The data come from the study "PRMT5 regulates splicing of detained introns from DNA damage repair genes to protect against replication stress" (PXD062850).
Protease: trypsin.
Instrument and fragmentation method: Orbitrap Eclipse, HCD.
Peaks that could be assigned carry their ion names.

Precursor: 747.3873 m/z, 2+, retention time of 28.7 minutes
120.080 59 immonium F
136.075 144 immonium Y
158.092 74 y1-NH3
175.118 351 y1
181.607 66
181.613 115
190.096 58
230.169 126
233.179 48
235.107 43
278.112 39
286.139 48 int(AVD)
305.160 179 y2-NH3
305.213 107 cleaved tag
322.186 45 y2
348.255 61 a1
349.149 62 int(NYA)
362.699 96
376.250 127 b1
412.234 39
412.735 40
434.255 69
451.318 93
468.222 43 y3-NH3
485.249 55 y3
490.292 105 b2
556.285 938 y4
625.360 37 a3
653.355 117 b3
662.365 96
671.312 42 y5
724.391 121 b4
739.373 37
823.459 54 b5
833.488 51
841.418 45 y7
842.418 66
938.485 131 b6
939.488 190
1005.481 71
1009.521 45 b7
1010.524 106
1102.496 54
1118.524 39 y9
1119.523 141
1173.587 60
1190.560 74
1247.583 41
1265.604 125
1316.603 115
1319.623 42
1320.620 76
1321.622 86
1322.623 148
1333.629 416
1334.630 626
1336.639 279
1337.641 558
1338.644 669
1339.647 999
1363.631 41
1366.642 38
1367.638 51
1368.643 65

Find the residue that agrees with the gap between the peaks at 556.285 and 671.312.
The interval measures 115.027 and matches aspartate (D), residue mass 115.027.

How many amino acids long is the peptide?
It has 10 residues.

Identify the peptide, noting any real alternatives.
1. [+304.2071]-ANYAVDAYFR	0.99

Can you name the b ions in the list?
b1, b2, b3, b4, b5, b6 and b7.

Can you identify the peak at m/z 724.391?
m/z: 724.391 | Ion: b4 | Description: the first 4 residues (ANYA), charge 1+

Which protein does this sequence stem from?
SWI/SNF-related matrix-associated actin-dependent regulator of chromatin subfamily A member 5 (SMARCA5, O60264), residues 740 to 749 (shared; other genes: 1).